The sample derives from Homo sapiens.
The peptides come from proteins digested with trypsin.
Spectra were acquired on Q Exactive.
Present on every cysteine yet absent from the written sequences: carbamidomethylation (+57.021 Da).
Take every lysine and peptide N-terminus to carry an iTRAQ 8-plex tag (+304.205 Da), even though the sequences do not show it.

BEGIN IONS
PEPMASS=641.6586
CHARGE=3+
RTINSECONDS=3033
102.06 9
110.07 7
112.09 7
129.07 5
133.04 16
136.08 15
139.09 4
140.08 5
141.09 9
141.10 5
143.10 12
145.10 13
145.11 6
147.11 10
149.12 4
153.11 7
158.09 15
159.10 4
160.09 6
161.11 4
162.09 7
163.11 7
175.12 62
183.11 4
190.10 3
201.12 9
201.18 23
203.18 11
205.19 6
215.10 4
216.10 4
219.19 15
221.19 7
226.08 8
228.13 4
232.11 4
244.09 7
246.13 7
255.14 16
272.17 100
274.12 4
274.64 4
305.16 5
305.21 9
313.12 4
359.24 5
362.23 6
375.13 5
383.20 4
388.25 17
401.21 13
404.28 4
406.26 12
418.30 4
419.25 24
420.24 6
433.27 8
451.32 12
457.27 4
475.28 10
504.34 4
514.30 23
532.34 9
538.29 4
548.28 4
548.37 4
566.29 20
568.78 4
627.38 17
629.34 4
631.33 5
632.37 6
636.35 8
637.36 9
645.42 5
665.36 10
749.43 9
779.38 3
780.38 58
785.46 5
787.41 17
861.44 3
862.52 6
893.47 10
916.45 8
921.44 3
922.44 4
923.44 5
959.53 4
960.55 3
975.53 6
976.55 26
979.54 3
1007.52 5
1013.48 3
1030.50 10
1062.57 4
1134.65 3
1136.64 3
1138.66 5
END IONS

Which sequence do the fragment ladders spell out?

With a charge of 3+, the precursor at m/z 641.6586 amounts to 1921.954 Da as a neutral molecule.

For the y series, read from the C-terminus and start from water plus a proton (19.018):
y1 175.12: +156.10 = R
y2 272.17: +97.05 = P
y3 401.21: +129.04 = E
y4 514.30: +113.09 = L/I
y5 627.38: +113.08 = L/I
y6 787.41: +160.03 = C(+57.02)
y7 916.45: +129.04 = E
y8 1030.50: +114.05 = N
From the final y ion to the whole peptide (MH+): 892.46 = a gap that this step does not resolve

b ladder (N-terminus first), start = proton (1.007):
b1 406.26: +405.25 = T with the terminal +304.21
b2 566.29: +160.03 = C(+57.02)
b3 665.36: +99.07 = V
b4 780.38: +115.02 = D
b5 893.47: +113.09 = L/I
b6 1007.52: +114.05 = N

The peptide in the match is TCVDINECLLEPR, at 1921.954 Da by calculation. The mass differences alone cannot distinguish L from I.

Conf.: high, 99%
Ion assignments:
mz,ion
272.17,y2
175.12,y1
780.38,b4
514.30,y4
566.29,b2
627.38,y5
787.41,y6
255.14,y2-NH3
133.04,Imm-C(cam)
158.09,y1-NH3
401.21,y3
406.26,b1
665.36,b3
1030.50,y8
893.47,b5
637.36,a3
102.06,Imm-E
916.45,y7
226.08,int NE-H2O
112.09,Imm-R-NH3
246.13,int CL-CO
244.09,int NE
1007.52,b6
375.13,int CVD
538.29,a2
274.12,int CL
215.10,int VD
228.13,int IN
548.28,b2-H2O
383.20,y3-H2O
216.10,int NE-CO
1013.48,y8-NH3